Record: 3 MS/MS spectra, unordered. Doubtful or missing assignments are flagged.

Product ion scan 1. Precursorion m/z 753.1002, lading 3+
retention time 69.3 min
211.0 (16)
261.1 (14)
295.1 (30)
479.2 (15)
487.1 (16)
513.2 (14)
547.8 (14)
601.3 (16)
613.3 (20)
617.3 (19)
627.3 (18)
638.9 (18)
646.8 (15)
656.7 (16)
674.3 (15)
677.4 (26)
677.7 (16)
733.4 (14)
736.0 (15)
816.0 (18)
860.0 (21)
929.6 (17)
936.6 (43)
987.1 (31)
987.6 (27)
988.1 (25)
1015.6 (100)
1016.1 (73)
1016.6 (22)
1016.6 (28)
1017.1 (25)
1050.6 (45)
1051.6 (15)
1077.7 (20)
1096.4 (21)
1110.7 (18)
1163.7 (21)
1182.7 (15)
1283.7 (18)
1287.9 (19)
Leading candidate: NLGPSASLQLLLNPLLHGSAGGK
Match confidence: high
Next best: none close
Precursor error: +8.7 ppm | Cleavages seen: 9 of 22 | Cleavage: one end was not made by the enzyme | Order not fixed by the main ion series: N1-L2, P4-S7, L8-L10, P14-L16, H17-A20, G21-K23
Fragment ions:
| m/z | ion |
|---|---|
| 211.0 | b2-NH3 |
| 261.1 | y3 |
| 547.8 | b11 2+ |
| 613.3 | y7 |
| 627.3 | b7 |
| 638.9 | y13 2+ |
| 677.4 | y21 3+ |
| 816.0 | y16 2+ |
| 929.6 | y19-H2O 2+ |
| 936.6 | y10 |
| 987.1 | y20 2+ |
| 1015.6 | y21 2+ |
| 1050.6 | y11 |
| 1051.6 | y11 isotope |
| 1077.7 | b11-NH3 |
| 1163.7 | y12 |

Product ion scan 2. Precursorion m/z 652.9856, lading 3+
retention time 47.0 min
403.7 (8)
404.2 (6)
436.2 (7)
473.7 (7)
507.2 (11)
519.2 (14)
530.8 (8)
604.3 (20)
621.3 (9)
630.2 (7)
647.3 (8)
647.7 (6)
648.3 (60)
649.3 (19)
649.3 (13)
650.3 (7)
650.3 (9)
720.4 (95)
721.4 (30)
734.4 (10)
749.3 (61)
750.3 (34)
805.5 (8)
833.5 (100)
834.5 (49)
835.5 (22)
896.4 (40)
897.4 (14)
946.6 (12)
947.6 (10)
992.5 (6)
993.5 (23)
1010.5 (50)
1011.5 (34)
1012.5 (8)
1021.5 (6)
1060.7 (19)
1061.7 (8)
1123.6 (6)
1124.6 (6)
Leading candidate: VQAHAAAALINFTEDC(cam)PK with an M+1 precursor
Match confidence: high
Next best: none close
Cleavages seen: 10 of 17 | Order not fixed by the main ion series: V1-H4, C16-K18
Fragment ions:
| m/z | ion |
|---|---|
| 404.2 | y3 |
| 436.2 | b4 |
| 473.7 | b10 2+ |
| 507.2 | b5 |
| 519.2 | y4 |
| 530.8 | b11 2+ |
| 604.3 | b12 2+ |
| 630.2 | y5-H2O |
| 648.3 | y5 |
| 720.4 | b8 |
| 721.4 | b8 isotope |
| 749.3 | y6 |
| 750.3 | y6 isotope |
| 833.5 | b9 |
| 834.5 | b9 isotope |
| 896.4 | y7 |
| 897.4 | y7 isotope |
| 946.6 | b10 |
| 992.5 | y8-H2O |
| 993.5 | y8-NH3 |
| 1010.5 | y8 |
| 1011.5 | y8 isotope |
| 1060.7 | b11 |
| 1061.7 | b11 isotope |
| 1123.6 | y9 |

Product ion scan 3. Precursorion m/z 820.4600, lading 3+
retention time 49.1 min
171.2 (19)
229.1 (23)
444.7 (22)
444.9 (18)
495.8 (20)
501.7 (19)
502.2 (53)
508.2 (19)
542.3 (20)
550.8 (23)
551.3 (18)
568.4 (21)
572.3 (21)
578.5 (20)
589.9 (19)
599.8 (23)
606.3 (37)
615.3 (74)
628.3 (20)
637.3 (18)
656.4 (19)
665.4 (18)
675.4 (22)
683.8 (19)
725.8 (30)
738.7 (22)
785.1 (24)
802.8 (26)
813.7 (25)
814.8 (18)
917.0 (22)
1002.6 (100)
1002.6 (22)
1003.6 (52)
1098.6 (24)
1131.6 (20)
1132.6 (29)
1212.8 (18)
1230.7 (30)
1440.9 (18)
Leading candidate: no reliable match

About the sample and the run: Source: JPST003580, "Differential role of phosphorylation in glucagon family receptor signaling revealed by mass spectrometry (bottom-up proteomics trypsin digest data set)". Source organism: Homo sapiens. The digest was prepared with trypsin. Fragment tolerance: 0.5 m/z.